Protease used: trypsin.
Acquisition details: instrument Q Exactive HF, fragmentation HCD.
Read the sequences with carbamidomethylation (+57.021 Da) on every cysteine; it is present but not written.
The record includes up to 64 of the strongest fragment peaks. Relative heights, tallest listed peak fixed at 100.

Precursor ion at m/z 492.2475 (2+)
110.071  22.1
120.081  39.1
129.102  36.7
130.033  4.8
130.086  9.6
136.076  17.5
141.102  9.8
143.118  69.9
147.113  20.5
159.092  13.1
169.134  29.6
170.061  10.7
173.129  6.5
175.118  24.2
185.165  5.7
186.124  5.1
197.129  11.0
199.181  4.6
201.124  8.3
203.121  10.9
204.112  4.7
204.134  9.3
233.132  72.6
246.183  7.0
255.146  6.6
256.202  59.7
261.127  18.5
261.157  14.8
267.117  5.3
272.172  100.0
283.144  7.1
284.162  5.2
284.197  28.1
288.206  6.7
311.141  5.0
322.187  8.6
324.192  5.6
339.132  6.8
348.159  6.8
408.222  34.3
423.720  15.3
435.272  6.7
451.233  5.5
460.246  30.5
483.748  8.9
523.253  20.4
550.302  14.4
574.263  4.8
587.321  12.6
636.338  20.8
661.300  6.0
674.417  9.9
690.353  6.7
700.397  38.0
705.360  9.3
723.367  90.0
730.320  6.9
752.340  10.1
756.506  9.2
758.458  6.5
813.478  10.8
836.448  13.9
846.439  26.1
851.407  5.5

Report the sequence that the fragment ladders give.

The neutral mass calculated from the precursor m/z 492.2475 and charge 2+ is 982.480 Da.

Beginning at water plus a proton (19.018), read the y ions from the C-terminus:
y1 147.113: +128.095 = K
y2 204.134: +57.021 = G
y3 261.157: +57.023 = G
y4 408.222: +147.065 = F
y5 523.253: +115.031 = D
y6 636.338: +113.085 = L/I
y7 723.367: +87.029 = S
y8 836.448: +113.081 = L/I
From the last y ion to the intact peptide (MH+): 147.04 = M(+15.99)

b ions read from the N-terminal end; the starting point is a proton (1.007):
b2 261.127: +260.120 = a gap that may be L/I + M(+15.99), or P + Y (this step gives no order)
b3 348.159: +87.032 = S

M(ox)LSLDFGGK, calculated mass 982.479 Da, is the peptide that was matched. The ladders do not distinguish L from I.

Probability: 0.99
Ions assigned:
147.113 → y(1)
204.134 → y(2)
261.157 → y(3)
408.222 → y(4)
523.253 → y(5)
636.338 → y(6)
723.367 → y(7)
836.448 → y(8)
261.127 → b(2)
348.159 → b(3)
129.102 → y(1)-18
130.086 → y(1)-17
186.124 → y(2)-18
705.360 → y(7)-18
197.129 → b(2)-64
284.162 → b(3)-64
233.132 → a(2)
460.246 → precursor-64(2+)
120.081 → immonium F